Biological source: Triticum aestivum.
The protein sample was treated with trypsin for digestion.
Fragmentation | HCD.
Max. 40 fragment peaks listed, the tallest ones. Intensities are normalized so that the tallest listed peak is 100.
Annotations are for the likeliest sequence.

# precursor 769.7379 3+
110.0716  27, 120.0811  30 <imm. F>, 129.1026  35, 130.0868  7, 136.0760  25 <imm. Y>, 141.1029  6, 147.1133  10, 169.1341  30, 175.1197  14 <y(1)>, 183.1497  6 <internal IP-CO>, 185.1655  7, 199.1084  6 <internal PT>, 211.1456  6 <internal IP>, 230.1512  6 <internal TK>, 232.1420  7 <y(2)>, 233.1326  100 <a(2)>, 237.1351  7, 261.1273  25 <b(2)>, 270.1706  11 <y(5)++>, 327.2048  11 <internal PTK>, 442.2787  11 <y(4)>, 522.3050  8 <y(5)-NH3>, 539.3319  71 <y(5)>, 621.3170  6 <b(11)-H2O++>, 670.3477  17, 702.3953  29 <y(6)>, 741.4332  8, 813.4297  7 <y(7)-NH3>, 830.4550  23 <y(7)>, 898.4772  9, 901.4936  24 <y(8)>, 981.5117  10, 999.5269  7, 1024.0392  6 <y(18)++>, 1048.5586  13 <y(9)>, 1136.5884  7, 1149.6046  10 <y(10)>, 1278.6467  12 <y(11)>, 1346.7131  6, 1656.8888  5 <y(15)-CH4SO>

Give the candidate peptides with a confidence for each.
M[+15.9949]IPTKPM[+15.9949]VVETFAQYPPLGR [0.99]